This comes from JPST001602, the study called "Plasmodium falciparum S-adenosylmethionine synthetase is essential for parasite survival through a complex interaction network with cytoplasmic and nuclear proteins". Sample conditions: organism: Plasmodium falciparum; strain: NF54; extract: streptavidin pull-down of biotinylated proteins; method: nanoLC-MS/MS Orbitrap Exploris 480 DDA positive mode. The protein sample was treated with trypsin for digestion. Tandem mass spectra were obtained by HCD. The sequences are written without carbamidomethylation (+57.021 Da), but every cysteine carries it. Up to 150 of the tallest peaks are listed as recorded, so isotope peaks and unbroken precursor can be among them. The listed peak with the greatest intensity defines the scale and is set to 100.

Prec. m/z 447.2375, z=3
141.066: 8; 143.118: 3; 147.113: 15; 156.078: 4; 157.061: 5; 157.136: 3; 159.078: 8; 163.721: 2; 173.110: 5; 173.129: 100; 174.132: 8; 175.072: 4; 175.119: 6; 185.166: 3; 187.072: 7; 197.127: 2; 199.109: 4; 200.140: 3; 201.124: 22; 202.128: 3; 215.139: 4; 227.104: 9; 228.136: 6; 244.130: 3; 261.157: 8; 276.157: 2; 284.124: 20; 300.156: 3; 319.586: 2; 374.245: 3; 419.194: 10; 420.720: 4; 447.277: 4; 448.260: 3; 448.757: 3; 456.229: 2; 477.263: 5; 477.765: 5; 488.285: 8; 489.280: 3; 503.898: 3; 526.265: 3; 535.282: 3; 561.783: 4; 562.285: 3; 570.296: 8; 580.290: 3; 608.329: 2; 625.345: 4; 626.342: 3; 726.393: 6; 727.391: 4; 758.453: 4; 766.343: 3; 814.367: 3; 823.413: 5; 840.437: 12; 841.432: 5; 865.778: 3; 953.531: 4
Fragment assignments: y1+ +K (147.113), y2+ +N (261.157), y3+ +L (374.245), y4+ +N (488.285), y5+ +H (625.345), y6+ +T (726.393), y7+ +N (840.437), y7++ (420.720), y8+ +I (953.531), y8++ (477.263), y10++ +AD (570.296), b2+ +SI (201.124), y2-NH3+ (244.130), y7-NH3+ (823.413), y9-NH3++ (526.265), y10-NH3++ (561.783), a2+ (173.129), internal AD-CO (159.078), internal AD (187.072), internal IN-CO (200.140), internal IN (228.136), internal IAD (300.156), a2+ isotope (174.132), b2+ isotope (202.128), y8++ isotope (477.765), y10-NH3++ isotope (562.285), y5+ isotope (626.342), y6+ isotope (727.391)
First choice: SIADINTHNLNK
Estimated confidence: very strong, 99%
Matched intensity: 65%; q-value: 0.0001; Stretches of unproven order: S1-I2, A3-D4